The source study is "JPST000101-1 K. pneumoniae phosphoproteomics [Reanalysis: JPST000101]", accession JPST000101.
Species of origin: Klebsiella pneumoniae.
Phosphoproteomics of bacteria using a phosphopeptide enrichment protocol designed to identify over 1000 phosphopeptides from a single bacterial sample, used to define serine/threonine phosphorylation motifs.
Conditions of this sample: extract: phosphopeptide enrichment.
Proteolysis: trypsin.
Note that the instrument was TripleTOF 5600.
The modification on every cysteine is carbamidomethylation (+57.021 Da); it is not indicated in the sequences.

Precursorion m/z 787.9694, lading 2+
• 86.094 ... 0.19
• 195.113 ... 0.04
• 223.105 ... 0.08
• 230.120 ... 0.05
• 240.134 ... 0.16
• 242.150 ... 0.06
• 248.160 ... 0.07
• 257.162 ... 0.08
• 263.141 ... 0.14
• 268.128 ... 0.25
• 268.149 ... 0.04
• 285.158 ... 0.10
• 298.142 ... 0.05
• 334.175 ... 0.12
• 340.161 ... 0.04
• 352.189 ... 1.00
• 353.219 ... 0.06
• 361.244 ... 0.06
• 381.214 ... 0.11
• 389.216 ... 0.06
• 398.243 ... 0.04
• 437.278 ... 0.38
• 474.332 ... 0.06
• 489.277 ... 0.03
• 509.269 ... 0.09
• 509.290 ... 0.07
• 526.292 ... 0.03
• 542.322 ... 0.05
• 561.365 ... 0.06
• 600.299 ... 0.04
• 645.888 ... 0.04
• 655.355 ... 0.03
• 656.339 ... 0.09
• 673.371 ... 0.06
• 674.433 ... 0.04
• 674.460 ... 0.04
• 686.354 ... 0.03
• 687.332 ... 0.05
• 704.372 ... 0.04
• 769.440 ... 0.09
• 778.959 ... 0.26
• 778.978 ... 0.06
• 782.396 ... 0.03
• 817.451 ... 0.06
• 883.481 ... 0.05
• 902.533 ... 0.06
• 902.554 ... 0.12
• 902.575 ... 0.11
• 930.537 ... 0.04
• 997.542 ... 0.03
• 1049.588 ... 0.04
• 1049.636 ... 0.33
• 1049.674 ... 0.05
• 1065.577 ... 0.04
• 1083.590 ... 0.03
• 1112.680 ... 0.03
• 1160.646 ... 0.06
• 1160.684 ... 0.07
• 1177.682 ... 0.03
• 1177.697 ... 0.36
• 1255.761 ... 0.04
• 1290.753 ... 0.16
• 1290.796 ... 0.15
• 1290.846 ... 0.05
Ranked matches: no peptide assigned
Precursor neutral mass: 1573.924 Da